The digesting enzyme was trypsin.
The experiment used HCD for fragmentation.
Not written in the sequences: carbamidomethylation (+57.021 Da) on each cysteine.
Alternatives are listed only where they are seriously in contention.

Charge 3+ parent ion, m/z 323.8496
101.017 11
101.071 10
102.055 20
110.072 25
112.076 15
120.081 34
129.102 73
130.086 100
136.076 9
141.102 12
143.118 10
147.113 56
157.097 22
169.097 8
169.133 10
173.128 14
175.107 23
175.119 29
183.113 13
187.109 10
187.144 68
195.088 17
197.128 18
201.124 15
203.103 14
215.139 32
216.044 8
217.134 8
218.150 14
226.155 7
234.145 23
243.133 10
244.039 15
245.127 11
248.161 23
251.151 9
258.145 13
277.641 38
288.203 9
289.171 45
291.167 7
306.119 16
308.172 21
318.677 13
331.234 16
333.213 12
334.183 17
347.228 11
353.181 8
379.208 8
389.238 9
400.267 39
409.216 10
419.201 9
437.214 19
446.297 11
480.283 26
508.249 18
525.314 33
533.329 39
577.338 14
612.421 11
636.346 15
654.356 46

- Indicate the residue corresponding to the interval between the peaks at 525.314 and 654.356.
  Gap of 129.042 observed, consistent with residue mass 129.043 for glutamate (E).

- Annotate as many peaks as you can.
  y1 +K at 147.113, y2 +A at 218.150, y3 +L at 331.234, y5 +GH at 525.314, y6 +E at 654.356, b2 +TT at 203.103, y1-18 at 129.102, y1-17 at 130.086, y2-17 at 201.124, y6-18 at 636.346, y6-18(2+) at 318.677, a2 at 175.107, GHL internal at 308.172, GHLA internal at 379.208, LEGH internal at 437.214, imm. E at 102.055, imm. H at 110.072

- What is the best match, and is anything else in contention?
  TTLEGHLAK
Reliability: high
Also possible: nothing close

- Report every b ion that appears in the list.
  b2.

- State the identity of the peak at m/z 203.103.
  m/z 203.103 is due to b2, that is, the first 2 residues (TT), charge 1+.